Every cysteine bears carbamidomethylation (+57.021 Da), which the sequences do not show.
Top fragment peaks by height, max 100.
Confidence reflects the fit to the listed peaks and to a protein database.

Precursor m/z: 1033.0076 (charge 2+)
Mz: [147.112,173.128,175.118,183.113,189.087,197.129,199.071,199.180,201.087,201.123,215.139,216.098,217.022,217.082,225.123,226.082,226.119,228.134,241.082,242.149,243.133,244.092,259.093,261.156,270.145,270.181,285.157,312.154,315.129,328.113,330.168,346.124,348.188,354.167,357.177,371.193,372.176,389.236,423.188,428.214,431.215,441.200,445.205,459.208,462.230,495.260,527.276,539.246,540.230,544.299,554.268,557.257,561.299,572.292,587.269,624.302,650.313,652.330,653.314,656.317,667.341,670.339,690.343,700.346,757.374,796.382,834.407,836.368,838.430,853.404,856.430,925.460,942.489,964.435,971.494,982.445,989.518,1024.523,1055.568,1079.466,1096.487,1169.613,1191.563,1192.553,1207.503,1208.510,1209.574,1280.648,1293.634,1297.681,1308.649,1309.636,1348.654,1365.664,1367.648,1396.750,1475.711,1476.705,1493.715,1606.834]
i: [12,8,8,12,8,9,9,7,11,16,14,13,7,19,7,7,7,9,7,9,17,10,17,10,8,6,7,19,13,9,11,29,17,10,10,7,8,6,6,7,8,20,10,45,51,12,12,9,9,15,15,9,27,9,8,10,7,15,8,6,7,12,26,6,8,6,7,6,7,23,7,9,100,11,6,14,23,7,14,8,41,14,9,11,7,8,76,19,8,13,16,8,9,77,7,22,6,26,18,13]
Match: LSEELQGVLNEYEVNSNK
Chance of being right: 0.99
Mods: none
Intensity explained: 65%
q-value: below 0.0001
Annotation:
y1+: 147.11
a2+: 173.13
b2-H2O+: 183.11
int SE-CO: 189.09
int SE-H2O: 199.07
b2+: 201.12
int EL-CO: 215.14
int NE-CO: 216.10
int SE: 217.08
int EL-H2O: 225.12
int NE-H2O: 226.08
int LN: 228.13
int EE-H2O: 241.08
int LQ: 242.15
int EL: 243.13
int NE: 244.09
int EE: 259.09
y2+: 261.16
int GVL: 270.18
int QGV: 285.16
b3-H2O+: 312.15
int SEE-H2O: 328.11
b3+: 330.17
int SEE: 346.12
y3+: 348.19
int EEL-H2O: 354.17
int LNE: 357.18
int ELQ: 371.19
int EEL: 372.18
int ELQG: 428.21
a4+: 431.22
b4-H2O+: 441.20
y4-NH3+: 445.21
b4+: 459.21
y4+: 462.23
y9-NH3++: 540.23
a5+: 544.30
y5+: 561.30
b5+: 572.29
y6+: 690.34
b6+: 700.35
b7+: 757.37
y7-NH3+: 836.37
b8-H2O+: 838.43
y7+: 853.40
b8+: 856.43
y8-H2O+: 964.44
y8+: 982.45
y9-NH3+: 1079.47
y9+: 1096.49
y10-H2O+: 1191.56
y10-NH3+: 1192.55
y10+: 1209.57
y11+: 1308.65
y12+: 1365.66
y13-H2O+: 1475.71
y13-NH3+: 1476.71
y13+: 1493.72

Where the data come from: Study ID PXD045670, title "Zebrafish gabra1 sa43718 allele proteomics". Species of origin: Danio rerio. The sample: material: whole brain homogenate. Proteolytic enzyme: trypsin. For these measurements the instrument was Q Exactive.